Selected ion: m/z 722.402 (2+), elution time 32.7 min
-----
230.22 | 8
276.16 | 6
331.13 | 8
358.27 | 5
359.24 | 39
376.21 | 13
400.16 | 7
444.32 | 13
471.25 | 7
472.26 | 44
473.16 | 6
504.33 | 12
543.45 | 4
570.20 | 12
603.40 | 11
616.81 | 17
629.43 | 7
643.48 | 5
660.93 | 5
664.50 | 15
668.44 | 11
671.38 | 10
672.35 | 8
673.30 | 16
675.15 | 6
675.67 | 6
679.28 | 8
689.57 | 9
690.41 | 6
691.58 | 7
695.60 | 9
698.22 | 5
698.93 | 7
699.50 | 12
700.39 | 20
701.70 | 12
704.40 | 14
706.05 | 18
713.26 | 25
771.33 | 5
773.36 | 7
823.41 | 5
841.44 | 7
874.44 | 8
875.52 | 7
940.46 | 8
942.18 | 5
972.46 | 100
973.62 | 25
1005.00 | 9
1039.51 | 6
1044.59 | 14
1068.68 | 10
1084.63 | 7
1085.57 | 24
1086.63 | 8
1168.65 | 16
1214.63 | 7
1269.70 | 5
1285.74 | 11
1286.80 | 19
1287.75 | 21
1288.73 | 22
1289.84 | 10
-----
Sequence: [+229.1629]-EIPVTAAQETR [very strong]
Modifications: a TMT 6/10/11-plex tag on the N-terminus
Calculated monoisotopic mass: 1442.7932 Da
Matched intensity: 42%
Bond coverage: 6 of 10
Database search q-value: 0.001
Species: Mus musculus
Precursor neutral mass: 1442.789 Da
Assigned peaks: 972.46 y9, 472.26 b2, 359.24 b1, 973.62 y9 M+1, 713.26 precursor-H2O^2, 1085.57 y10, 1168.65 b9, 444.32 a2, 668.44 b4, 331.13 a1, 1086.63 y10 M+1, 276.16 y2, 473.16 b2 M+1, 1039.51 b8, 1269.70 b10, 543.45 y10^2

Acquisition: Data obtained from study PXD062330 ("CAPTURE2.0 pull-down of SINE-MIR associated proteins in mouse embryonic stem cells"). The origin of the sample is Mus musculus. Experimental condition: strain: embryonic stem cells; material: cells; extract: CAPTURE2.0 biotin pull-down (biotinylated dCas9 with MIR-targeting sgRNAs). Cleavage enzyme: trypsin. Spectra from Orbitrap Eclipse, fragmentation method CID. Expect fragment mass errors of up to 0.5 m/z.